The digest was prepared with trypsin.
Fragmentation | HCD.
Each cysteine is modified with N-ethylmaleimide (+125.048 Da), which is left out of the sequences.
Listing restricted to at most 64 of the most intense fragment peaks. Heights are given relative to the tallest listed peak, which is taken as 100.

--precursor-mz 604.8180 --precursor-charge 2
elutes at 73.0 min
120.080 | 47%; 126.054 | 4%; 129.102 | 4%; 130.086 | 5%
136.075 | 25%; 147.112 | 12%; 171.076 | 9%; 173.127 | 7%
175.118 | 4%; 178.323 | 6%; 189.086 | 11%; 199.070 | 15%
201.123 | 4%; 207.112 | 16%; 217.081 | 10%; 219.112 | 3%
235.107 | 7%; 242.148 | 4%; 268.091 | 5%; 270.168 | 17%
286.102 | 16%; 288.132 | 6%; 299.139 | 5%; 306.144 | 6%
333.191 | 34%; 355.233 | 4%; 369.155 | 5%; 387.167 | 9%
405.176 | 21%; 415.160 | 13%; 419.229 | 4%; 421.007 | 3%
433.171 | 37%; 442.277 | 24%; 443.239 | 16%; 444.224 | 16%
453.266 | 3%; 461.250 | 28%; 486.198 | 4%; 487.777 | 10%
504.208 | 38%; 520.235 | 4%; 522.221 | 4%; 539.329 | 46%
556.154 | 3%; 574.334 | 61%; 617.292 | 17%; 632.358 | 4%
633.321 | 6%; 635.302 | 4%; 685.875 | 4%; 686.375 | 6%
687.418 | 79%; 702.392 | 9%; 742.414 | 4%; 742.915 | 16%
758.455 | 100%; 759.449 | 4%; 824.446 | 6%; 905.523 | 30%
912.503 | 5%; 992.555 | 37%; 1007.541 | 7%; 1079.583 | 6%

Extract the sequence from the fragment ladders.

With m/z 604.8180 and charge 2+, the precursor has a neutral mass of 1207.621 Da.

y series from the C-terminal end, starting value H2O + H+ (19.018):
y1 147.112: +128.094 = K
y2 333.191: +186.079 = W
y3 461.250: +128.059 = Q
y4 574.334: +113.084 = L/I
y5 687.418: +113.084 = L/I
y6 758.455: +71.037 = A
y7 905.523: +147.068 = F
y8 992.555: +87.032 = S
y9 1079.583: +87.028 = S
End of the y ladder to MH+: 129.05 = E

b series, N-terminal residue first, counted from a proton (1.007):
b2 217.081: +216.074 = a gap (could be D + T, or E + S, in either order)
b(n) 522.221: +305.140 = an unresolved gap
b(n) 635.302: +113.081 = L/I

The peptide matched here is ESSFALIQWK; its mass is calculated as 1207.624 Da. These steps cannot tell L from I.

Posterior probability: 0.99
Identified fragments: 120.08 [imm F] | 129.10 [y(1)-18] | 130.09 [y(1)-17] | 147.11 [y(1)] | 189.09 [a(2)] | 199.07 [b(2)-18] | 207.11 [internal-SF-28] | 217.08 [b(2)] | 219.11 [internal-FA] | 235.11 [internal-SF] | 242.15 [internal-IQ] | 286.10 [b(3)-18] | 288.13 [internal-SFA-18] | 306.14 [internal-SFA] | 333.19 [y(2)] | 355.23 [internal-LIQ] | 419.23 [internal-SFAL] | 433.17 [b(4)-18] | 443.24 [y(3)-18] | 444.22 [y(3)-17] | 453.27 [y(7)^2] | 461.25 [y(3)] | 487.78 [y(8)-18^2] | 504.21 [b(5)-18] | 522.22 [b(5)] | 574.33 [y(4)] | 617.29 [b(6)-18] | 635.30 [b(6)] | 687.42 [y(5)] | 758.46 [y(6)] | 905.52 [y(7)] | 992.56 [y(8)] | 1079.58 [y(9)]